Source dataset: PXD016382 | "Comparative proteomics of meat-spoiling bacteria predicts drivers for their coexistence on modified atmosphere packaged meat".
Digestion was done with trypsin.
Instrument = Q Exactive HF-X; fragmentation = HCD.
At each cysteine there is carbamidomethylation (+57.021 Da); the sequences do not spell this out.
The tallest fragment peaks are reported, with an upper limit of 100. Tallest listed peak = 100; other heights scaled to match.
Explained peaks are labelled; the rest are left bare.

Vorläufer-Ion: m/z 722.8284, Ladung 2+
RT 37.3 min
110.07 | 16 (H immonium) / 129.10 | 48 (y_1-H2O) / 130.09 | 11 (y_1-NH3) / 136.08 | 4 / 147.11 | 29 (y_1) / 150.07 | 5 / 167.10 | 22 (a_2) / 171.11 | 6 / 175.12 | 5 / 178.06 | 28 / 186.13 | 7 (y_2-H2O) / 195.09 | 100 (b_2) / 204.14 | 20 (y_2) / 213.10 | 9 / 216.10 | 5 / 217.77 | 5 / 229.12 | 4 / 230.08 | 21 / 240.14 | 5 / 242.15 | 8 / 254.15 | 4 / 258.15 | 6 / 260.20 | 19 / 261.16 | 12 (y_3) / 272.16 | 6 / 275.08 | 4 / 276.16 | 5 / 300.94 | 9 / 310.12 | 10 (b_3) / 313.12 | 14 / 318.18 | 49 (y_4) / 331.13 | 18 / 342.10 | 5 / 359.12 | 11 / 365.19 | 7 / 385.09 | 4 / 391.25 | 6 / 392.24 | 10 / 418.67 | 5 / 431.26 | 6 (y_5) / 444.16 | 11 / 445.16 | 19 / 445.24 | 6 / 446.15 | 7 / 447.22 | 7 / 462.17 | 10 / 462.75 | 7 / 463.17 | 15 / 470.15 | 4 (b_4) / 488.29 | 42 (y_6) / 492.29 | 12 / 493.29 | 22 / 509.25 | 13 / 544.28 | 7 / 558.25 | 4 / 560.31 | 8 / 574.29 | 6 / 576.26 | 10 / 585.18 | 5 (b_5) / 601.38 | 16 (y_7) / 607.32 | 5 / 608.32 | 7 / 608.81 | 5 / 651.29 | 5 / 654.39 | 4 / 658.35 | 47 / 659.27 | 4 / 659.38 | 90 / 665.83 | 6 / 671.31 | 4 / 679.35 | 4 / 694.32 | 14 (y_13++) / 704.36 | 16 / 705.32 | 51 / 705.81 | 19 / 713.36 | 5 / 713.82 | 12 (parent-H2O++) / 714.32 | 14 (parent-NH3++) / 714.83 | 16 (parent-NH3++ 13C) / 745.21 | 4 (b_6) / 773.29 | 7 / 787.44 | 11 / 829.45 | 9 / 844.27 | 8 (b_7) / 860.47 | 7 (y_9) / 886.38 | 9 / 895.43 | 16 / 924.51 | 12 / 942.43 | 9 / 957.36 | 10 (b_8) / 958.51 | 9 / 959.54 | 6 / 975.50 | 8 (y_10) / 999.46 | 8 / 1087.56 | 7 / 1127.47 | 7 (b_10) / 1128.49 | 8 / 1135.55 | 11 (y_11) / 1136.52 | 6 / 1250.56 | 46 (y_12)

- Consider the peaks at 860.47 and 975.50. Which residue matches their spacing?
  A residue mass of 115.03, that of aspartate (D), matches the observed gap of 115.03.

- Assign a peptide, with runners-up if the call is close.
  1) GHN[Deamidated]CDCVIGLGGGK | confident, 99%